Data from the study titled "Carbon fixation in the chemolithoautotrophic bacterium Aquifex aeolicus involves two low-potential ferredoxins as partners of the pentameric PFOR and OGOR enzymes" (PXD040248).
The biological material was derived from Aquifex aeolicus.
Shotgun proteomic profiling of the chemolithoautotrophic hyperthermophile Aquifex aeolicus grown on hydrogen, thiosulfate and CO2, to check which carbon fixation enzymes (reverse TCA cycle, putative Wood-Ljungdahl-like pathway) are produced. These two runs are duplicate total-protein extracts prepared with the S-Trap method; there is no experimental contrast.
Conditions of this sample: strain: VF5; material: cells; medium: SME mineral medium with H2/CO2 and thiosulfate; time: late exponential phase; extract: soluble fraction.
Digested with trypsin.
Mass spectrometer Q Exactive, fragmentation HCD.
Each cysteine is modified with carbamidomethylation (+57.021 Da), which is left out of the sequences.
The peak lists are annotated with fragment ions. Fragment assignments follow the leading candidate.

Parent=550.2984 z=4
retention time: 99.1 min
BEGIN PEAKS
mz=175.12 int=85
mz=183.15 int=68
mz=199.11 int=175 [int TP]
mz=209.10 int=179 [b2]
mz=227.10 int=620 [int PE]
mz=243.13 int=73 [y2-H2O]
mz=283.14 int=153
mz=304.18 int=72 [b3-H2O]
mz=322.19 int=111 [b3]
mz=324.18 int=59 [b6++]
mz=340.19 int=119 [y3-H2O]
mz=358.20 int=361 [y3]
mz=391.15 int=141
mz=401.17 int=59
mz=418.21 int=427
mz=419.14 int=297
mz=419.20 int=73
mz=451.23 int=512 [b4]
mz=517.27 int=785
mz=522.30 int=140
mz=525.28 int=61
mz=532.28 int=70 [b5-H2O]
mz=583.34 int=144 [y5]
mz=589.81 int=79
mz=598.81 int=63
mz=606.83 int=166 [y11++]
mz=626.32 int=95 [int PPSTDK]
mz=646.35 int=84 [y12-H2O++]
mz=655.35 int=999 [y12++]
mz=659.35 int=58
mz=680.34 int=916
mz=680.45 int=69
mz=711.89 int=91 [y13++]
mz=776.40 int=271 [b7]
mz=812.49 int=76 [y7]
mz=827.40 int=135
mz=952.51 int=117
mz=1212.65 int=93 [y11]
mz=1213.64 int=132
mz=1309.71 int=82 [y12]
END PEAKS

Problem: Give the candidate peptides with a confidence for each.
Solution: HALEVPELPPSTDKTPKPEL (99%)